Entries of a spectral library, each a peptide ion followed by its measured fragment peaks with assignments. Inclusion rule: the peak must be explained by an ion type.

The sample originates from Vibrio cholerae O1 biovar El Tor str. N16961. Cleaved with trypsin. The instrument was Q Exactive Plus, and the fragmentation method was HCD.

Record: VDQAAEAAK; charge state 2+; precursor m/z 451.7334
101.071 52 Imm-Q
102.055 27 Imm-E
129.102 40 y1-H2O
130.086 18 y1-NH3
147.112 35 y1
187.107 39 a2
215.102 42 b2
218.150 23 y2
289.188 31 y3
335.680 21 y7-H2O++
343.160 20 b3
418.228 21 y4
489.265 51 y5
560.302 86 y6
671.332 45 y7-NH3
688.362 47 y7
803.387 100 y8
Estimated probability: 99%

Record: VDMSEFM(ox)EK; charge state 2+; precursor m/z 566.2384
102.055 30 Imm-E
104.053 68 Imm-M
120.081 16 Imm-F
129.102 51 y1-H2O
130.086 10 y1-NH3
147.112 19 y1
187.107 61 a2
215.102 74 b2
219.079 17 internal MS
258.144 10 y2-H2O
276.154 11 y2
359.190 13 y3-CH4SO
364.150 9 internal SEF
423.189 24 y3
506.259 23 y4-CH4SO
570.256 42 y4
635.301 11 y5-CH4SO
699.298 33 y5
722.333 50 y6-CH4SO
786.328 100 y6
853.372 57 y7-CH4SO
917.364 51 y7
968.398 46 y8-CH4SO
Estimated probability: 99%

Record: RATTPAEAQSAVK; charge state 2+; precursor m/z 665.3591
129.102 64 y1-H2O
130.086 46 y1-NH3
147.112 100 y1
246.180 52 y2
399.707 29 b8++
404.249 30 y4
498.247 67 b10-H2O++
507.253 27 b10++
727.370 89 b7
798.407 51 b8
926.471 31 b9
1056.538 27 a11
1084.534 99 b11
1183.602 71 b12
Estimated probability: 99%